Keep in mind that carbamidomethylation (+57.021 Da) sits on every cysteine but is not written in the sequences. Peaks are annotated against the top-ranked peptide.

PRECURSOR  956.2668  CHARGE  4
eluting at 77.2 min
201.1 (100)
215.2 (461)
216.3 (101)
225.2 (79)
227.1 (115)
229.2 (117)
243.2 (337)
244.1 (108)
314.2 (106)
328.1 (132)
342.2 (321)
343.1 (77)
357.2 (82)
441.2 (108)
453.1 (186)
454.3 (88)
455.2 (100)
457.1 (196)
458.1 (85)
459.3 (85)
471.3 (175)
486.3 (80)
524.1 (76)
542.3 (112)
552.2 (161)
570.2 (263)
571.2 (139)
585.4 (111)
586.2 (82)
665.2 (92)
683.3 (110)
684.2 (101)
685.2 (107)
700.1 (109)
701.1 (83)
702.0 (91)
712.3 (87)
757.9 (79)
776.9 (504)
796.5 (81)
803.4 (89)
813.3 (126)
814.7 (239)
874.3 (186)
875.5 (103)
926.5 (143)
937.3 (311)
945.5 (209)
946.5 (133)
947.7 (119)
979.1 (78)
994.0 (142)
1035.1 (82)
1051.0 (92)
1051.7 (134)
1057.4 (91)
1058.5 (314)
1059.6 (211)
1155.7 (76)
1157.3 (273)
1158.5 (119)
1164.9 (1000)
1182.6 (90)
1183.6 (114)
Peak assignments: y_7 at 803.4; y_8 +A at 874.3; y_9 +A at 945.5; y_10 +L at 1058.5; y_14^2 at 757.9; y_17^2 +DML at 937.3; y_19^2 +DI at 1051.0; y_21^3 +PE at 776.9; b_2 +EI at 243.2; b_4 +LD at 471.3; b_5 +V at 570.2; b_6 +I at 683.3; b_6^2 at 342.2; b_7 +I at 796.5; b_10 +KEE at 1182.6; y_4-18 at 441.2; b_2-18 at 225.2; b_4-18 at 453.1; b_5-18 at 552.2; b_6-18 at 665.2; a_2 at 215.2; a_3 at 328.1; y_8 iso1 at 875.5; y_9 iso1 at 946.5; y_10 iso1 at 1059.6
Peptide: EILDVIIKEEVVDPEDIDMLQDLVLAATNEALKK - confident
PTMs: none; Calculated mass: 3821.0271 Da; Share of listed intensity explained: 48%; Taxon: Bacillus subtilis; Order not fixed by the main ion series: E1-I2, L3-D4, K8-E10, V11-D13, P14-E15, D16-I17, D18-L20, Q21-V24, T28-K34

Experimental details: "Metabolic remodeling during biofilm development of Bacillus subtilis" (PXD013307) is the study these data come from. Sample species: Bacillus subtilis subsp. subtilis NCIB 3610 = ATCC 6051 = DSM 10. Sample details: strain: NCIB 3610; material: pellicle biofilm cells; time: 28 h. Peptides were generated by digestion with trypsin. Ions fragmented via HCD. Low-resolution MS/MS; allow 0.5 m/z on fragment masses.